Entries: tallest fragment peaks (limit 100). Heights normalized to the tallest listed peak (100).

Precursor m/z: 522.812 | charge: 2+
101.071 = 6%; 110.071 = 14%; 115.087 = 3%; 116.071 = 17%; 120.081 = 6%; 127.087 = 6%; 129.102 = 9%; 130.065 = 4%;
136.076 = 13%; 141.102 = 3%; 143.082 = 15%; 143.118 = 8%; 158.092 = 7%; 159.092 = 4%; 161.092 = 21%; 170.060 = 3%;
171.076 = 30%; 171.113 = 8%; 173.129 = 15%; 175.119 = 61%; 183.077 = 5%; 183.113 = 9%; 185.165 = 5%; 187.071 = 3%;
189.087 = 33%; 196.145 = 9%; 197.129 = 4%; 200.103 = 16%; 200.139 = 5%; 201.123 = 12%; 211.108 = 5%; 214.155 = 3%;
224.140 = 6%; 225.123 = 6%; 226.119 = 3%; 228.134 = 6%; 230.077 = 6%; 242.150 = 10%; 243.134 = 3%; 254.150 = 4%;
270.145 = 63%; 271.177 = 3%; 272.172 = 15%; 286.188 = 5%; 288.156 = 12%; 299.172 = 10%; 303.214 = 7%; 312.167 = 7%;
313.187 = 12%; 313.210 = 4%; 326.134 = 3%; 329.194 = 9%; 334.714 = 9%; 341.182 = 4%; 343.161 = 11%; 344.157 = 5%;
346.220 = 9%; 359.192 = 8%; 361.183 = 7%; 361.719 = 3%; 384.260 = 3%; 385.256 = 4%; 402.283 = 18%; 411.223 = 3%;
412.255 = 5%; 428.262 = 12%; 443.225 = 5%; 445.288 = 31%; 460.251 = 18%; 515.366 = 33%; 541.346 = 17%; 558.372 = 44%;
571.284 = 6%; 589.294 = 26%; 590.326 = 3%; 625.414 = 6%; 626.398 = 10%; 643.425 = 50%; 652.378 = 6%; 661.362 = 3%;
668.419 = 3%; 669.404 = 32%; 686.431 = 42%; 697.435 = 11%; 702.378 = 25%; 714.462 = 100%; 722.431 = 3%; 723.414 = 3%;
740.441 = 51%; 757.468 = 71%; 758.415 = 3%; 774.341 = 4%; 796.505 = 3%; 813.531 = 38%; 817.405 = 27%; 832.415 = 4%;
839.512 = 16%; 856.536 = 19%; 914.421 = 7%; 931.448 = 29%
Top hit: STVAQIVK(carb)R
Confidence in the match: 0.90
PTMs: carbamylation on K8 | Formula: C44H81N15O14 | Theoretical neutral mass: 1043.6087 Da | Share of listed intensity explained: 51% | Bonds covered: 7 of 8 | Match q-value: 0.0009 | Precursor neutral mass: 1043.609 Da
Explained peaks:
y6+ 757.468
b3-H2O+ 270.145
y1+ 175.119
y6-NH3+ 740.441
y4+ 558.372
y5+ 686.431
b2+ 189.087
y5-NH3+ 669.404
y3+ 445.288
b2-H2O+ 171.076
a2+ 161.092
y7+ 856.536
y4-NH3+ 541.346
internal-AQ 200.103
y7-NH3+ 839.512
internal-TV-CO 173.129
internal-TV 201.123
b3+ 288.156
y3-NH3+ 428.262
internal-AQI 313.187
internal-QI 242.150
internal-VAQ 299.172
internal-TV-H2O 183.113
y2+ 346.220
y2-NH3+ 329.194
internal-VA-CO 143.118
internal-VA 171.113
b4+ 359.192
y1-NH3+ 158.092
imm Q 101.071
internal-VAQI 412.255
b4-H2O+ 341.182
y4-NH3++ 271.177
internal-QI-CO 214.155
internal-IVK(carb) 384.260

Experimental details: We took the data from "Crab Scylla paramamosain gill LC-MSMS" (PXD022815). organism=Scylla paramamosain. Digest: trypsin. Instrument used: Orbitrap Fusion Lumos. Fragmentation used: HCD.